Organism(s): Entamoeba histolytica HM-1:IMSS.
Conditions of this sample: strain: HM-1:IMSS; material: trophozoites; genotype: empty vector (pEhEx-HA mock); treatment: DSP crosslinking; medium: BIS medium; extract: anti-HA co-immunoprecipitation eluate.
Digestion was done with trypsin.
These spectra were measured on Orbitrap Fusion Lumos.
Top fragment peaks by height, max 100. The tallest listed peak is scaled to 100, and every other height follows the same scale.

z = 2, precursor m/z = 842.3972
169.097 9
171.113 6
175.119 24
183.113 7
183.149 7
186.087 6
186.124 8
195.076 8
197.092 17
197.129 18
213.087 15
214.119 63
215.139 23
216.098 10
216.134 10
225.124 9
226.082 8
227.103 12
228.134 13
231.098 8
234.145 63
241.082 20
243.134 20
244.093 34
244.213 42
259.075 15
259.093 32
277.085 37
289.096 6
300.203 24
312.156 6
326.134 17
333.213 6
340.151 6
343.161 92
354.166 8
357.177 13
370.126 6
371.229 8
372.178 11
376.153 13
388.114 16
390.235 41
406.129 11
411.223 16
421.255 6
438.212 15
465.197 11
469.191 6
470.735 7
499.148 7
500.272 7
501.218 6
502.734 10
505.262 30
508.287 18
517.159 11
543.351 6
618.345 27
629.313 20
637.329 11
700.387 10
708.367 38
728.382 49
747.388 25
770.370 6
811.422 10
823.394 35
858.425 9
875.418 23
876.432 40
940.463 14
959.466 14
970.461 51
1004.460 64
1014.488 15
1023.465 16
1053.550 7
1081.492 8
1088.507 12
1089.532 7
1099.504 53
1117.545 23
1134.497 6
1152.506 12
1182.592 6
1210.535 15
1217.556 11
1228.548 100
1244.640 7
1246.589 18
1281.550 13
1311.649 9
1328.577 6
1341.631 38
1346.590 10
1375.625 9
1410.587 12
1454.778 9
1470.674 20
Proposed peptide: VNEIEEFDAESFVR
ID confidence: 99%
Elemental formula: C74H110N18O27; Calculated monoisotopic mass: 1682.7788 Da; Bonds covered: 11 of 13; From protein: Signal recognition particle subunit SRP54 (SRP54, O15821); Protein's organism: Entamoeba histolytica; Observed mass: 1682.780 Da
Fragment annotation: y1 175.119, a2 186.124, b2-NH3 197.092, b2 214.119, b3-NH3 326.134, b3 343.161, internal EIE-H2O 354.166, internal NEI 357.177, internal EIE 372.178, y3 421.255, internal EIEE 501.218, y4 508.287, y5 637.329, y6 708.367, y7 823.394, y8 970.461, y9-H2O 1081.492, y9 1099.504, y10-H2O 1210.535, y10 1228.548, y11 1341.631, y12 1470.674